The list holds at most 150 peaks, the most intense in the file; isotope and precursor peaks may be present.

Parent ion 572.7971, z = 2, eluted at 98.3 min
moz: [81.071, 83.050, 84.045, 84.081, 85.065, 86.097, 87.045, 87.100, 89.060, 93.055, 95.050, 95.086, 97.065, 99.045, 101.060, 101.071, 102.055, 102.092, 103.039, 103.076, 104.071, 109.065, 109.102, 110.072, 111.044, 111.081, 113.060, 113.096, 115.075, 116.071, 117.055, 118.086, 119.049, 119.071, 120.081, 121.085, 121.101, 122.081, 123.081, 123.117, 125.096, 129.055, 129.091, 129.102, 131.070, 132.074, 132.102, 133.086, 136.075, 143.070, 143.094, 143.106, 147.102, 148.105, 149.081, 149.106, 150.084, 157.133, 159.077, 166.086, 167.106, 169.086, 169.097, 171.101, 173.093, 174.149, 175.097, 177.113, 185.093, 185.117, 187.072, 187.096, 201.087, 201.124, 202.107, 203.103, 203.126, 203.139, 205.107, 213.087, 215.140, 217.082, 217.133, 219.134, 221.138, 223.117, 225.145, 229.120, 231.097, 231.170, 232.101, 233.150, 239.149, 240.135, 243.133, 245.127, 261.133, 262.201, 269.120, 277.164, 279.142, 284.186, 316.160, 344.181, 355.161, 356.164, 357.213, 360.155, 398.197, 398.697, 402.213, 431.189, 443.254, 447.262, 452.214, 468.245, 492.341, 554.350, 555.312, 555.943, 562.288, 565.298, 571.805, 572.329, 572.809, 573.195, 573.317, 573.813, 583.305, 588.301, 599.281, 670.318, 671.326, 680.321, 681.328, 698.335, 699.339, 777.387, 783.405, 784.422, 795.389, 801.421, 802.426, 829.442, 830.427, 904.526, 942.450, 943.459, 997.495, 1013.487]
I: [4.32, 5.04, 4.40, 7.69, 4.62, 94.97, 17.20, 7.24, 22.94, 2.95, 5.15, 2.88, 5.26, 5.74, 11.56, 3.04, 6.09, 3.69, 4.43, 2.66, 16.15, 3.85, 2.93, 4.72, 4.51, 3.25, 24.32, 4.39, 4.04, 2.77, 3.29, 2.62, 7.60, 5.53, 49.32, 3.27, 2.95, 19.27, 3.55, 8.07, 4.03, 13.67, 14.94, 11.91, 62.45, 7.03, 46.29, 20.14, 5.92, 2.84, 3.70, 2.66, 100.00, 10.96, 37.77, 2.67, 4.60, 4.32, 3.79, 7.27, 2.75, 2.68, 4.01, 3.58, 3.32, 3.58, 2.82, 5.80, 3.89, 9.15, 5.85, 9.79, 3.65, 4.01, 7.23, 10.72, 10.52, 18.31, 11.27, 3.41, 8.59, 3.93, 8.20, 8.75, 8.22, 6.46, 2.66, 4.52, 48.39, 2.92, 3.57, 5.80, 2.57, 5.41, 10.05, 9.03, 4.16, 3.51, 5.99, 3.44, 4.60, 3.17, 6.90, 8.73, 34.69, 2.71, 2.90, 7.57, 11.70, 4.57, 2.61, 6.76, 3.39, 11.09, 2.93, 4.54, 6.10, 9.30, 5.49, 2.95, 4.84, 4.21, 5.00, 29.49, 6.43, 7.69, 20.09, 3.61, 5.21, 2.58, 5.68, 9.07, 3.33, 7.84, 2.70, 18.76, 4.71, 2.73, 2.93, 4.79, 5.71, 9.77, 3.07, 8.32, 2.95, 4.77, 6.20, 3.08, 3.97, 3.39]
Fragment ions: y1 = 132.102, y2 = 203.139, y4 = 447.262, y5 = 562.288, y8 = 801.421, b2 = 231.097, b3 = 344.181, b6 = 583.305, b7 = 698.335, b8 = 795.389, b9 = 942.450, b10 = 1013.487, y8-H2O = 783.405, b2-H2O = 213.087, b6-H2O = 565.298, b7-H2O = 680.321, b8-H2O = 777.387, a2 = 203.103, a6 = 555.312, internal PAA = 240.135, internal PAAD = 355.161, internal DPF = 360.155, internal ADPF = 431.189, internal PAADP = 452.214, internal PAADPF = 599.281, immonium E-H2O = 84.045, immonium L/I = 86.097, immonium E = 102.055, immonium F = 120.081, immonium L/I 13C = 87.100, immonium F 13C = 121.085, b2 13C = 232.101, internal PAAD 13C = 356.164, b7-H2O 13C = 681.328, b7 13C = 699.339, y8 13C = 802.426, b9 13C = 943.459
Matches:
- TELPAADPFAL - 99%
Modified residues: none; Error: -1.3 ppm; Backbone bonds with an ion: 7 of 10; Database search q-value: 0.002; Source protein: Uncharacterized protein FLJ45252 (Q6ZSR9); Position in protein: 334-344; Neutral mass: 1143.580 Da

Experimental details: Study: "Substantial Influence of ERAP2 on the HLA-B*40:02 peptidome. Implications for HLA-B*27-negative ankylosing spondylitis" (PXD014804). The sample was sourced from Homo sapiens. The study asks how the aminopeptidase ERAP2 shapes the peptide repertoire presented by HLA-B*40:02, an MHC class I allele linked to ankylosing spondylitis. HLA-B*40:02-bound peptides from wild-type and CRISPR ERAP2-knockout C1R-B*40:02 transfectant cells were compared by label-free quantitative LC-MS/MS, with three independent preparations per cell line. Sample details: strain: HMy2.C1R transfected with HLA-B*40:02; material: B lymphoblastoid cells; extract: HLA class I-bound peptides (W6/32 immunoaffinity, acid elution). Digestion: none; peptides measured without protease treatment. The instrument was Q Exactive, and the fragmentation method was HCD.